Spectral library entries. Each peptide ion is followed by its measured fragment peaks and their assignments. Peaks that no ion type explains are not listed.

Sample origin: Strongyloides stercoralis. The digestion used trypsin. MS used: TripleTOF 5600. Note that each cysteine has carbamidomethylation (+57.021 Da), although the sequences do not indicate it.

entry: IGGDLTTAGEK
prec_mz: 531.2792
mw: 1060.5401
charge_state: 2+
mass_to_charge: [147.1149, 171.1138, 228.1340, 229.1217, 343.1664, 404.2180, 505.2717, 606.3089, 719.4045, 834.4279, 891.4319, 948.4672]
I: [0.08, 0.07, 0.08, 0.11, 0.07, 0.07, 0.07, 0.30, 0.18, 0.06, 0.28, 1.00]
label: ["y1", "b2", "b3", "DL internal", "b4", "y4", "y5", "y6", "y7", "y8", "y9", "y10"]
Estimated probability: 0.99

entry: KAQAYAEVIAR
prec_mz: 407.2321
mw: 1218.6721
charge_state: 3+
mass_to_charge: [102.0557, 136.0764, 175.1195, 229.1273, 246.1565, 359.2387, 399.2369, 458.3109, 562.3011, 569.3336, 587.3472, 633.3343, 658.3878, 762.3852, 861.4441]
I: [0.08, 0.24, 0.10, 0.10, 0.29, 1.00, 0.33, 0.62, 0.34, 0.08, 0.26, 0.28, 0.15, 0.42, 0.09]
label: ["immonium E", "immonium Y", "y1", "y2-NH3", "y2", "y3", "b4", "y4", "b5", "y5-H2O", "y5", "b6", "y6", "b7", "b8"]
Estimated probability: 0.99